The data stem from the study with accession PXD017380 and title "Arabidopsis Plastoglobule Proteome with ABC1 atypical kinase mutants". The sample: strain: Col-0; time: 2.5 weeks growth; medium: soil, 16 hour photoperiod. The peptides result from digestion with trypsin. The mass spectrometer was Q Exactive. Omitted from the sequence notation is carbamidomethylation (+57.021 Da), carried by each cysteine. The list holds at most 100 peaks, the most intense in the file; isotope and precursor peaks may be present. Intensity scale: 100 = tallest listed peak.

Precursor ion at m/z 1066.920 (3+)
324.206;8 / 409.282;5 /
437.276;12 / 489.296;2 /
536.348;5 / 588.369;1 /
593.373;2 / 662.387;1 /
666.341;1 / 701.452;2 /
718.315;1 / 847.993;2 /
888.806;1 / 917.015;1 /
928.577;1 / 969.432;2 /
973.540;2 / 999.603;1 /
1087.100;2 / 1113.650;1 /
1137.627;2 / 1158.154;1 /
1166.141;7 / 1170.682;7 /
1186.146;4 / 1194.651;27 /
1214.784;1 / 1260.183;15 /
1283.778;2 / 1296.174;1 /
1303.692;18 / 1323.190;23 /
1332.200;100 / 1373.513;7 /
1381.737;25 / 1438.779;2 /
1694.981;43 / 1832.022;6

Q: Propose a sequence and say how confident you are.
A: (-17.03)-QIVLVGSMGGTNINHPLNSIGNANILVWKR (99%)

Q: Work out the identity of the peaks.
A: y_3 = 489.296, y_4 = 588.369, y_5 = 701.452, y_7 = 928.577, y_8 = 999.603, y_9 = 1113.650, y_10 = 1170.682, y_11 = 1283.778, y_15 = 1694.981, y_15²⁺ = 847.993, y_16 = 1832.022, y_17²⁺ = 973.540, y_19²⁺ = 1087.100, y_20²⁺ = 1137.627, y_21²⁺ = 1166.141, y_22²⁺ = 1194.651, y_23²⁺ = 1260.183, y_24²⁺ = 1303.692, y_25²⁺ = 1332.200, y_26²⁺ = 1381.737, b_4 = 437.276, b_5 = 536.348, b_6 = 593.373, y_22-NH3²⁺ = 1186.146, y_25-H2O²⁺ = 1323.190, b_7-H2O = 662.387, a_4 = 409.282

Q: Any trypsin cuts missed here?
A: 1, on the C-terminal side of K29.

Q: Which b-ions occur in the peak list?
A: b4, b5 and b6.

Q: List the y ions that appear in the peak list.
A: y3, y4, y5, y7, y8, y9, y10, y11, y15, y16, y17, y19, y20, y21, y22, y23, y24, y25 and y26.

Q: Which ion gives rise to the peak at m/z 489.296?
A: The identity of the m/z 489.296 peak is y_3: the last 3 residues (WKR), charge 1+.